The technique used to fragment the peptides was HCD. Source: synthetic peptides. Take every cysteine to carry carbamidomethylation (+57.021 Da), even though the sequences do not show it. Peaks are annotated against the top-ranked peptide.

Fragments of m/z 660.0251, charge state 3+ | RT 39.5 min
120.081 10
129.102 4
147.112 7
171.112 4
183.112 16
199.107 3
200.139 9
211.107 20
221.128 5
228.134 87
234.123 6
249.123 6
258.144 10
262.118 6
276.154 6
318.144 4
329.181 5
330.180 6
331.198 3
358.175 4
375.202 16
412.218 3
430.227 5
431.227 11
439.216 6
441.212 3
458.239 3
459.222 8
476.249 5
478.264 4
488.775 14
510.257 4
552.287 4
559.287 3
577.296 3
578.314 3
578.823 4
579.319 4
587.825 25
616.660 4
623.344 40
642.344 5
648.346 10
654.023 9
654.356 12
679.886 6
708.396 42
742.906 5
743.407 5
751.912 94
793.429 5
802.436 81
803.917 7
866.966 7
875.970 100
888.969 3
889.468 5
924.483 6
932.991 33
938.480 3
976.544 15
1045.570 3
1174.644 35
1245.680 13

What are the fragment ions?
147.11,y1 +K
276.15,y2 +E
439.22,y3 +Y
510.26,y4 +A
623.34,y5 +L
976.54,y8 +PQK
488.78,y8 2+
1174.64,y10 +PT
587.83,y10 2+
1245.68,y11 +A
679.89,y12 2+ +I
708.40,y13 2+ +G
751.91,y14 2+ +S
802.44,y15 2+ +T
875.97,y16 2+ +F
932.99,y17 2+ +N
228.13,b2 +LN
375.20,b3 +F
476.25,b4 +T
129.10,y1-H2O
258.14,y2-H2O
578.82,y10-H2O 2+
742.91,y14-H2O 2+
793.43,y15-H2O 2+
866.97,y16-H2O 2+
924.48,y17-NH3 2+
211.11,b2-NH3
358.18,b3-NH3
458.24,b4-H2O
459.22,b4-NH3
200.14,a2
654.02,parent-H2O 3+
171.11,internal-GI
199.11,internal-PT
221.13,internal-FT-CO
234.12,internal-NF-CO
249.12,internal-FT
262.12,internal-NF
329.18,internal-SGIA
120.08,immonium F
654.36,parent-H2O 3+ 13C
743.41,y14-H2O 2+ 13C

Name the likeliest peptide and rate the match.
LNFTSGIAPTPQKLAYEK
Confidence in the match: 99%
Close rivals: none

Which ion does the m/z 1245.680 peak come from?
m/z 1245.680 is identified as y11, representing the last 11 residues (APTPQKLAYEK), charge 1+.

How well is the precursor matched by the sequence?
The deviation from the calculated m/z of 660.0263 is -1.8 ppm.

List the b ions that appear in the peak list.
b2, b3 and b4.